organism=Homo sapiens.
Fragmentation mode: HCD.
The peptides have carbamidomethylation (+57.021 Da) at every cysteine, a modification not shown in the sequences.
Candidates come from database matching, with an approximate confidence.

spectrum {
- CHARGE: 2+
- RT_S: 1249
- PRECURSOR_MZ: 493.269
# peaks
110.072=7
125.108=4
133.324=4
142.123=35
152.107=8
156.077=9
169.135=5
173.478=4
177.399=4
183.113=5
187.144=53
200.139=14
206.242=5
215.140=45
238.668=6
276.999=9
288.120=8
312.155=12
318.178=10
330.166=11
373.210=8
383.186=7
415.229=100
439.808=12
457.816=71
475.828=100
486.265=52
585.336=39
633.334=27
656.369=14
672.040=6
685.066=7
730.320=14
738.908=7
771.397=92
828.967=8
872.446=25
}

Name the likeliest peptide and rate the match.
LTDAVAPGNK
Est. probability: 99%
Also possible: n/a

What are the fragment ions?
a2 187.144
b2 215.140
internal TDA 288.120
b3-H2O 312.155
y3 318.178
b3 330.166
b4-H2O 383.186
y4 415.229
y5 486.265
y6 585.336
y7 656.369
y8 771.397
y9 872.446

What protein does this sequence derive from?
Ribosome quality control complex subunit TCF25 (TCF25, Q9BQ70), residues 85 to 94.

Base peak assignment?
Peak m/z 415.229 -> y4: the last 4 residues (PGNK), charge 1+.

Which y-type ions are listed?
y3, y4, y5, y6, y7, y8 and y9.